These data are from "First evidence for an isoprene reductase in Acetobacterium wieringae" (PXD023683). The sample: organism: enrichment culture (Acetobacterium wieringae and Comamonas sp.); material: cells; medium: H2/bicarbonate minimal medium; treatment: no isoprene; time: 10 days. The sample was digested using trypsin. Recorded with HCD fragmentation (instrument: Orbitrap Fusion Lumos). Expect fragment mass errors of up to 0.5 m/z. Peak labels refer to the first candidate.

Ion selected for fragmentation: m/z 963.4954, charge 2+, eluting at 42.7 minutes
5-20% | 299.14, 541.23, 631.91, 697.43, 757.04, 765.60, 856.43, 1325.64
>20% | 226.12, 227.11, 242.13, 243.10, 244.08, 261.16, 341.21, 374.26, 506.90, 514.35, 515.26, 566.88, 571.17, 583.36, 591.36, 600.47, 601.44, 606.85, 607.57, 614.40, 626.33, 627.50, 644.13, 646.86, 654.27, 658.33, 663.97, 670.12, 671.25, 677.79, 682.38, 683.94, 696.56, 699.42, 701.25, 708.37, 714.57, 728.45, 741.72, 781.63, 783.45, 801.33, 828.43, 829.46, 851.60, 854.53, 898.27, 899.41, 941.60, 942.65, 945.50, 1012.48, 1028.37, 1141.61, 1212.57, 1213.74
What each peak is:
y2	261.16
y3	374.26
y6	714.57
b3	299.14
b7	699.42
b8	828.43
b9	941.60
b10	1012.48
b11	1141.61
b12	1212.57
b13	1325.64
y2-H2O	243.10
b7-NH3	682.38
y5-H2O or b6-NH3	583.36
b8+i	829.46
b12+i	1213.74
Ranking:
- IANGEDVELAEAIQVLQN [99%]
Mods: none; Molecular formula: C82H136N22O31; Monoisotopic mass: 1924.9742 Da; Precursor mass error: +1.1 ppm; Share of listed intensity explained: 31%; Precursor neutral mass: 1924.976 Da; Residues the ladder does not order: I1-N3, G4-V7, Q14-V15, Q17-N18